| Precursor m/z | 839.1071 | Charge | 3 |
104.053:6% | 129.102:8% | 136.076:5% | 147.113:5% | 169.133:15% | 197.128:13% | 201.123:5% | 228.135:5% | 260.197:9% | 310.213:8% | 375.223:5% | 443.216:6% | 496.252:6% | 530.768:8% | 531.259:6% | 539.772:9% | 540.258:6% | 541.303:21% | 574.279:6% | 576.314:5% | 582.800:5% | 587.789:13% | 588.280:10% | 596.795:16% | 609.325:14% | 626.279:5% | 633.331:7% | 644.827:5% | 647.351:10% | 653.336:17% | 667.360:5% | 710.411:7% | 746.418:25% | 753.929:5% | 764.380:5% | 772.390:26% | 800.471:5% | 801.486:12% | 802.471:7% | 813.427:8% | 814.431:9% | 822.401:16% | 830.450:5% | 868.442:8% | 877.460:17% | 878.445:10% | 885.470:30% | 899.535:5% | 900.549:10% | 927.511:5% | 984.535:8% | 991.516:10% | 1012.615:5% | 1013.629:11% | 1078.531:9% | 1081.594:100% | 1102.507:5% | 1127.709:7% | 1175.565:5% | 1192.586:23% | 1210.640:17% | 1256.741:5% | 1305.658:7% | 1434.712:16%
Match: LPVHEAVMNSNLEPVLYSFDIK (0.99)
Molecular formula: C115H179N27O34S
Intensity explained: 74%
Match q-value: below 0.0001
From protein: Zinc-dependent metalloprotease (Celly_0681, F0RBB3)
Organism: Cellulophaga lytica
Neutral mass: 2514.299 Da
Peak identities:
104.053:6% (immonium M) | 129.102:8% (y1-H2O) | 136.076:5% (immonium Y) | 147.113:5% (y1) | 169.133:15% (internal PV-CO) | 197.128:13% (internal PV) | 201.123:5% (unknown) | 228.135:5% (internal NL) | 260.197:9% (y2) | 310.213:8% (b3) | 375.223:5% (y3) | 443.216:6% (unknown) | 496.252:6% (b9²⁺) | 530.768:8% (b10-H2O²⁺) | 531.259:6% (b10-NH3²⁺) | 539.772:9% (b10²⁺) | 540.258:6% (unknown) | 541.303:21% (y9²⁺) | 574.279:6% (unknown) | 576.314:5% (b5) | 582.800:5% (unknown) | 587.789:13% (b11-H2O²⁺) | 588.280:10% (b11-NH3²⁺) | 596.795:16% (b11²⁺) | 609.325:14% (y5) | 626.279:5% (unknown) | 633.331:7% (unknown) | 644.827:5% (b12-NH3²⁺) | 647.351:10% (b6) | 653.336:17% (b12²⁺) | 667.360:5% (unknown) | 710.411:7% (unknown) | 746.418:25% (b7) | 753.929:5% (unknown) | 764.380:5% (unknown) | 772.390:26% (y6) | 800.471:5% (unknown) | 801.486:12% (unknown) | 802.471:7% (unknown) | 813.427:8% (unknown) | 814.431:9% (unknown) | 822.401:16% (unknown) | 830.450:5% (unknown) | 868.442:8% (y7-NH3) | 877.460:17% (b8) | 878.445:10% (unknown) | 885.470:30% (y7) | 899.535:5% (unknown) | 900.549:10% (unknown) | 927.511:5% (unknown) | 984.535:8% (y8) | 991.516:10% (b9) | 1012.615:5% (unknown) | 1013.629:11% (unknown) | 1078.531:9% (b10) | 1081.594:100% (y9) | 1102.507:5% (unknown) | 1127.709:7% (unknown) | 1175.565:5% (b11-NH3) | 1192.586:23% (b11) | 1210.640:17% (y10) | 1256.741:5% (unknown) | 1305.658:7% (b12) | 1434.712:16% (b13)

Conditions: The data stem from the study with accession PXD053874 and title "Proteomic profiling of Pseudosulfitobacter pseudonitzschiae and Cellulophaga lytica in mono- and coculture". Species listed for the study: Cellulophaga lytica and Pseudosulfitobacter pseudonitzschiae. Sample details: material: cells from agar colonies; medium: RMAR agar (1.2% agar). enzyme=trypsin. Fragment spectra were generated by HCD and measured on Orbitrap Exploris 480.